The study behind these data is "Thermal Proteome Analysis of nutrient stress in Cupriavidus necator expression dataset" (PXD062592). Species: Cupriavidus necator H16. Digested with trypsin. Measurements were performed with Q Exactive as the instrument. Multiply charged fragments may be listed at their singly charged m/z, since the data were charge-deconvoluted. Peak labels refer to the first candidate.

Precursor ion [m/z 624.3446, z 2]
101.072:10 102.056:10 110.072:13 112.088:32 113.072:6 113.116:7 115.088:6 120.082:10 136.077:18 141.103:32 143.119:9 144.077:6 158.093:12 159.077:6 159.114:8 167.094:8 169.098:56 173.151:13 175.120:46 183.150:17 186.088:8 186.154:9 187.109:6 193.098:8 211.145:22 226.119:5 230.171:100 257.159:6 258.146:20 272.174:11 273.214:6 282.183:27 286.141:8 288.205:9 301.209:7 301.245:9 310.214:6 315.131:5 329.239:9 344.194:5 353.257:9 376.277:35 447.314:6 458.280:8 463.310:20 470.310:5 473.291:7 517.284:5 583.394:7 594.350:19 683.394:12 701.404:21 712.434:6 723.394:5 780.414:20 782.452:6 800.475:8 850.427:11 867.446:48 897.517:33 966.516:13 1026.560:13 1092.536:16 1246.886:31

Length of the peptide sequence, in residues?
The peptide is 10 residues long.

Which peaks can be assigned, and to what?
376.28,y1 +K[TMT6plex]
463.31,y2 +S
594.35,y3 +M
723.39,y4 +E
780.41,y5 +G
867.45,y6 +S
966.52,y7 +V
169.10,b2 +AP
282.18,b3 +L
850.43,y6-NH3
141.10,a2
310.21,PLV internal
102.06,immonium E
230.17,whole tag

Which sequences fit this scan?
APLVSGEMSK[TMT6plex] (prob. 0.99)

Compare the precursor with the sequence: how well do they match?
The theoretical value, m/z 624.3470, yields a relative error of -3.8 ppm.

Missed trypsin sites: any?
The peptide contains none.

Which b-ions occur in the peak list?
b2 and b3.

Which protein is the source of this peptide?
ABC-type transporter, periplasmic component: HAAT family (H16_A3630, Q0K5N4), residues 251 to 260.